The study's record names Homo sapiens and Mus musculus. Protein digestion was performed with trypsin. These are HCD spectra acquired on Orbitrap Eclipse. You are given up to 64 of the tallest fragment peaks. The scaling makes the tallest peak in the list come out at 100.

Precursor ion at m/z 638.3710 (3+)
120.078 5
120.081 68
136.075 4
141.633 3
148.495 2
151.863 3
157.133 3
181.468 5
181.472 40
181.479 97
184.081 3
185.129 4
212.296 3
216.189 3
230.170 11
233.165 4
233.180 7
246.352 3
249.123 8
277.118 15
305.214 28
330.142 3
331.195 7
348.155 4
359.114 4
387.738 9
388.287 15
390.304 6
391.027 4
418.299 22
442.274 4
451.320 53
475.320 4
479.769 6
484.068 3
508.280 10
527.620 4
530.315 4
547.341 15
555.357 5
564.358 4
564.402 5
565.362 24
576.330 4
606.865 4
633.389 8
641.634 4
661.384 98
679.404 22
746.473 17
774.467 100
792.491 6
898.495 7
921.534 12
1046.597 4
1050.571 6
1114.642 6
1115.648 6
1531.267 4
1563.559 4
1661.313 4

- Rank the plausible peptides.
  1) [TMTpro]-LENLFEALNNK[TMTpro] - 99%

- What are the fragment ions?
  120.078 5 unknown
120.081 68 immonium F
136.075 4 unknown
141.633 3 unknown
148.495 2 unknown
151.863 3 unknown
157.133 3 AL-CO internal
181.468 5 unknown
181.472 40 unknown
181.479 97 unknown
184.081 3 unknown
185.129 4 AL internal
212.296 3 unknown
216.189 3 unknown
230.170 11 unknown
233.165 4 unknown
233.180 7 unknown
246.352 3 unknown
249.123 8 FE-CO internal
277.118 15 FE internal
305.214 28 cleaved tag
330.142 3 FEA-H2O internal
331.195 7 unknown
348.155 4 FEA internal
359.114 4 unknown
387.738 9 unknown
388.287 15 unknown
390.304 6 a1
391.027 4 unknown
418.299 22 b1
442.274 4 unknown
451.320 53 y1
475.320 4 unknown
479.769 6 unknown
484.068 3 unknown
508.280 10 unknown
527.620 4 unknown
530.315 4 unknown
547.341 15 b2
555.357 5 unknown
564.358 4 unknown
564.402 5 unknown
565.362 24 y2
576.330 4 unknown
606.865 4 unknown
633.389 8 a3
641.634 4 unknown
661.384 98 b3
679.404 22 y3
746.473 17 a4
774.467 100 b4
792.491 6 y4
898.495 7 unknown
921.534 12 b5
1046.597 4 unknown
1050.571 6 b6
1114.642 6 unknown
1115.648 6 unknown
1531.267 4 unknown
1563.559 4 unknown
1661.313 4 unknown

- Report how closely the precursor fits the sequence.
  m/z calculated: 638.3711. Resulting error: -0.2 ppm.

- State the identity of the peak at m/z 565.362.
  The identity of the m/z 565.362 peak is y2: the last 2 residues (NK), charge 1+.

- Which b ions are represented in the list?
  b1, b2, b3, b4, b5 and b6.

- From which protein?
  Caspase-14 (CASP14, P31944, Homo sapiens), residues 105 to 115.